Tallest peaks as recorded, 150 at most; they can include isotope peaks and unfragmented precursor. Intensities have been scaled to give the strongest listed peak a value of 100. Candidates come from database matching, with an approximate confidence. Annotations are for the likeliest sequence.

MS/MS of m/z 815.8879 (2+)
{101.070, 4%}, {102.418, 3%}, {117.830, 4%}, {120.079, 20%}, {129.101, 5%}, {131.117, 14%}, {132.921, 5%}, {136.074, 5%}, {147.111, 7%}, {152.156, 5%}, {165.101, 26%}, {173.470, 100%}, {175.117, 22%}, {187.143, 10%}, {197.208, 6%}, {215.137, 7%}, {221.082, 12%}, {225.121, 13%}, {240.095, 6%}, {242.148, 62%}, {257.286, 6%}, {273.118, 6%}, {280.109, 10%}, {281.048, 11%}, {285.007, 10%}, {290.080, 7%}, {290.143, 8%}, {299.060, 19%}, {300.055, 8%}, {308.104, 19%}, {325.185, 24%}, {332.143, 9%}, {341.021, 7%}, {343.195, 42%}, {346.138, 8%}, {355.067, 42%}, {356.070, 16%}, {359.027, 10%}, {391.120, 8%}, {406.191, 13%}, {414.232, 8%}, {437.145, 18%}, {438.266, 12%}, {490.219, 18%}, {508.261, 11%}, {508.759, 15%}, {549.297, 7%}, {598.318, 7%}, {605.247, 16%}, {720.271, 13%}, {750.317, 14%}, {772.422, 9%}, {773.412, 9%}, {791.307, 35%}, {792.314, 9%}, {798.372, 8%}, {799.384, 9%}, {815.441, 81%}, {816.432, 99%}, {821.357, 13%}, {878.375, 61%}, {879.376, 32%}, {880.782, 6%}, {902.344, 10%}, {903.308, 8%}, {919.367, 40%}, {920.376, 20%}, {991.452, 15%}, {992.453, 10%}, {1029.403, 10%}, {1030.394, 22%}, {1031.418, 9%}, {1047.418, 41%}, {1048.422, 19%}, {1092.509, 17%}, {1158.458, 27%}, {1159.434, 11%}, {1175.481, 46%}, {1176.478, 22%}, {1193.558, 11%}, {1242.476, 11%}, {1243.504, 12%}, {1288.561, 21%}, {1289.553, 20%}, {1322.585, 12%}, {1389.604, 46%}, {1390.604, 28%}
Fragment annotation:
mz,ion
175.117,y1 +R
290.143,y2 +D
490.219,y4 +AE
605.247,y5 +D
720.271,y6 +D
791.307,y7 +A
919.367,y8 +Q
1047.418,y9 +Q
1175.481,y10 +Q
1288.561,y11 +L
1389.604,y12 +T
242.148,b2 +IQ
343.195,b3 +T
273.118,y2-NH3
902.344,y8-NH3
1029.403,y9-H2O
1030.394,y9-NH3
1158.458,y10-NH3
225.121,b2-NH3
325.185,b3-H2O
438.266,b4-H2O
187.143,internal TL-CO
215.137,internal TL
101.070,imm Q
792.314,y7 M+1
920.376,y8 M+1
1048.422,y9 M+1
1176.478,y10 M+1
1289.553,y11 M+1
1390.604,y12 M+1
Candidate peptides:
* IQTLQQQADDAEDR, probability 99%
PTMs: none
Precursor error: +1.1 ppm
Share of listed intensity explained: 42%
Bonds covered: 11 of 13
Order taken from the database: I1-Q2, A11-E12

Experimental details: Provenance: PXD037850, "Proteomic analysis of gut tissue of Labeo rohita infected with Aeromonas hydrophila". The biological material was derived from Labeo rohita. Recorded for this sample: material: intestine tissue; treatment: vehicle (PBS injection); time: 48 hours post infection. enzyme=trypsin. Data were collected with HCD fragmentation on Orbitrap Fusion.